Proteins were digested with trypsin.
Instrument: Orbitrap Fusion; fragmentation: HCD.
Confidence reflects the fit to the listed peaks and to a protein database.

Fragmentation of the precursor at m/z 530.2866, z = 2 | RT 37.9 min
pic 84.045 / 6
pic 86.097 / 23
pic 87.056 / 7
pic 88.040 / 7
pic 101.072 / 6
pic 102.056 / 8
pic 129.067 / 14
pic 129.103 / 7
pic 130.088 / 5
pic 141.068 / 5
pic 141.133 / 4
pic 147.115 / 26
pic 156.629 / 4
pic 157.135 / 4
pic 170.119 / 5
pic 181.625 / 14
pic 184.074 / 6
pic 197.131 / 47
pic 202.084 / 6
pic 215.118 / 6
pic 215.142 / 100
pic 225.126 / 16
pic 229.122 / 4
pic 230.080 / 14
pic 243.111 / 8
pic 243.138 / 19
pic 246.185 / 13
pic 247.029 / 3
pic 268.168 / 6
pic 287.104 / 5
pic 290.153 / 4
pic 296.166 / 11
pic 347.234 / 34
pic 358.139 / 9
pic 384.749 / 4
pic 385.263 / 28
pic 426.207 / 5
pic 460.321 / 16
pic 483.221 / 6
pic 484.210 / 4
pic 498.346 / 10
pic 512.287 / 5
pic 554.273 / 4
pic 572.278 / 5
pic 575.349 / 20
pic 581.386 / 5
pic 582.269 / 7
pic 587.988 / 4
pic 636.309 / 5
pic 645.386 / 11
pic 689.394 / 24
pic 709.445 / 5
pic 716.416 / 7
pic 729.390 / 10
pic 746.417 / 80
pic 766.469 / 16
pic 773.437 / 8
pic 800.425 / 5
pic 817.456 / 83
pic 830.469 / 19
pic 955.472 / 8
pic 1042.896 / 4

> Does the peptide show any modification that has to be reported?
No.

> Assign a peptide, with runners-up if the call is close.
1. ELAGNDITVK	99%

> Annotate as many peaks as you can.
84.05,immonium E-H2O
86.10,immonium L/I
87.06,immonium N
88.04,immonium D
101.07,internal AG-CO
102.06,a1
129.07,internal AG
129.10,y1-H2O
130.09,y1-NH3
147.12,y1
202.08,internal ND-CO
215.14,a2
225.13,b2-H2O
229.12,internal DI
230.08,internal ND
243.11,internal AGN
243.14,b2
246.19,y2
287.10,internal GND
296.17,b3-H2O
347.23,y3
358.14,internal AGND
460.32,y4
575.35,y5
689.39,y6
729.39,y7-NH3
746.42,y7
800.43,y8-NH3
817.46,y8

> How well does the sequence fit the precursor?
That is an error of -2.0 ppm, since the calculated m/z is 530.2877.